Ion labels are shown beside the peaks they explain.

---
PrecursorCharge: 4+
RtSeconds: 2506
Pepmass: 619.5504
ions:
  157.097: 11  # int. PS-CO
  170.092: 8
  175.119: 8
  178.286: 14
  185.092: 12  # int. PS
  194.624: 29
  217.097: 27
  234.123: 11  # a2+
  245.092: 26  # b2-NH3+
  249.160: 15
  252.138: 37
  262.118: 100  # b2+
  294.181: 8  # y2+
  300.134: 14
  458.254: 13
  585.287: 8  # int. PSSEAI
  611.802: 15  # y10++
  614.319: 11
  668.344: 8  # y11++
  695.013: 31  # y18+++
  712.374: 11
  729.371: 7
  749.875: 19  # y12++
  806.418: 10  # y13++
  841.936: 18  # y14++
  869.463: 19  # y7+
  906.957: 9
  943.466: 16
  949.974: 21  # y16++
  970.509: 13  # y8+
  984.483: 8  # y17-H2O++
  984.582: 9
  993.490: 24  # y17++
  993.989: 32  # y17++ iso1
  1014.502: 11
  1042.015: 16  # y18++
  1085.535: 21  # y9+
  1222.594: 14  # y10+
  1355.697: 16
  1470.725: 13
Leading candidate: FNMPSSEAIYLHDTPNHNLFK (0.99)
Calculated mass: 2474.1689 Da; Intensity explained: 63%; Precursor neutral mass: 2474.172 Da; Stretches of unproven order: F1-N2, S6-E7, P15-L19, F20-K21

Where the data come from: In terms of species, the sample is from Escherichia coli. The study develops and validates false-discovery-rate estimation for protein-protein interactions identified by crosslinking mass spectrometry in E. coli. In this dataset, complexes affinity-purified from E. coli K12 strains with endogenously SPA-tagged RpoB, NusG or YacL were crosslinked with the photoactivatable crosslinker sulfo-SDA. Crosslinked peptides were separated by size exclusion and acquired per fraction in duplicate injections to map the binding site of YacL on RNA polymerase. Recorded for this sample: run type: fraction series; strain: K12; material: affinity pull-down eluate from cell lysate; genotype: SPA-tagged nusG; treatment: anti-FLAG pull-down, bait NusG; extract: sulfo-SDA crosslinked tryptic peptides, peptide size exclusion fraction; fraction: SEC fraction 08. Digest: trypsin. Acquisition was done on Orbitrap Fusion Lumos.